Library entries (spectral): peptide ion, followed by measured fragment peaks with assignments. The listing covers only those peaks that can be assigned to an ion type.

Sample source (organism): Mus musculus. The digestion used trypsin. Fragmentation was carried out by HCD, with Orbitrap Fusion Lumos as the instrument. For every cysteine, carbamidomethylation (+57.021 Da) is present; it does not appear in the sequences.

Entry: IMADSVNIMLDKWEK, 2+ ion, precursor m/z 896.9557
129.102,16 "y1-H2O"
147.112,10 "y1"
217.137,100 "a2"
228.134,11 "int NI"
244.128,8 "int DK"
245.132,51 "b2"
256.093,9 "int ADS-H2O"
258.145,9 "y2-H2O"
274.106,12 "int ADS"
276.156,10 "y2"
301.153,6 "int SVN"
316.168,8 "b3"
318.114,16 "int MAD"
359.177,8 "int NIM"
360.163,7 "int MLD"
405.147,8 "int MADS"
416.177,6 "int DSVN"
431.201,10 "b4"
462.237,22 "y3"
500.221,5 "b5-H2O"
543.298,5 "int LDKW"
590.332,32 "y4"
705.361,21 "y5"
731.344,10 "b7"
818.440,19 "y6"
949.485,32 "y7"
950.488,35 "y7 13C"
1062.567,11 "y8"
1159.583,6 "y9-NH3"
1160.592,7 "y9-NH3 13C"
1176.611,26 "y9"
1275.696,8 "y10"
1362.711,8 "y11"
1477.732,7 "y12"
1548.787,11 "y13"
Posterior probability: 99%